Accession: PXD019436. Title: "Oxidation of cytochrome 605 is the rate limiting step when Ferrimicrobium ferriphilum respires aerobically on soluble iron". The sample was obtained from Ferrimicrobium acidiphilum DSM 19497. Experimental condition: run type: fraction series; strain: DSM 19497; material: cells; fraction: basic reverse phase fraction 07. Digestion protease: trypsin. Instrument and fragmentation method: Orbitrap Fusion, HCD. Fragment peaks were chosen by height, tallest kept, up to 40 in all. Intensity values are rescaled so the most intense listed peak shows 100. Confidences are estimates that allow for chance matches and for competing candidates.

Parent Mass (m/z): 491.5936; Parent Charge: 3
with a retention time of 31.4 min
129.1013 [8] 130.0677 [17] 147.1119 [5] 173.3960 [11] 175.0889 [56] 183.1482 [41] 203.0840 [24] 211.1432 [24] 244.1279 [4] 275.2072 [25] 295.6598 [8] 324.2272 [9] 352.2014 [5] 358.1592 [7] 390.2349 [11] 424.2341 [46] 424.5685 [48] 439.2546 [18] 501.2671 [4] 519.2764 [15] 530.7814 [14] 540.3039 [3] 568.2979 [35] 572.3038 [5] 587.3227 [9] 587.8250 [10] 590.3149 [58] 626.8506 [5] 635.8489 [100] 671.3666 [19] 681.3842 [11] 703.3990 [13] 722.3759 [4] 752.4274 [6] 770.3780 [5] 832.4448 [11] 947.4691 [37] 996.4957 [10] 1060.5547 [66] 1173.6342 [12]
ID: MAPILDEIAEDKK - 99%
PTMs: none; Molecular formula: C64H109N15O22S; Explained intensity: 94%; Cleavages seen: 12 of 12; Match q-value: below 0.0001; Source protein: Thioredoxin (trxA2, A0A0D8FT52); Position in protein: 39-51; Taxon: Ferrimicrobium acidiphilum; Measured neutral mass: 1471.759 Da; Order taken from the database: none
Ion assignments:
129.1013 [8](y1-H2O) 130.0677 [17](none) 147.1119 [5](y1) 173.3960 [11](none) 175.0889 [56](a2) 183.1482 [41](internal PI-CO) 203.0840 [24](b2) 211.1432 [24](internal PI) 244.1279 [4](internal DK) 275.2072 [25](y2) 295.6598 [8](y5++) 324.2272 [9](internal PIL) 352.2014 [5](y6++) 358.1592 [7](internal LDE) 390.2349 [11](y3) 424.2341 [46](y11+++) 424.5685 [48](y11+++ isotope) 439.2546 [18](internal PILD) 501.2671 [4](y4-H2O) 519.2764 [15](y4) 530.7814 [14](y9++) 540.3039 [3](none) 568.2979 [35](internal PILDE) 572.3038 [5](y5-H2O) 587.3227 [9](y10++) 587.8250 [10](y10++ isotope) 590.3149 [58](y5) 626.8506 [5](y11-H2O++) 635.8489 [100](y11++) 671.3666 [19](y12++) 681.3842 [11](internal PILDEI) 703.3990 [13](y6) 722.3759 [4](none) 752.4274 [6](none) 770.3780 [5](b7) 832.4448 [11](y7) 947.4691 [37](y8) 996.4957 [10](none) 1060.5547 [66](y9) 1173.6342 [12](y10)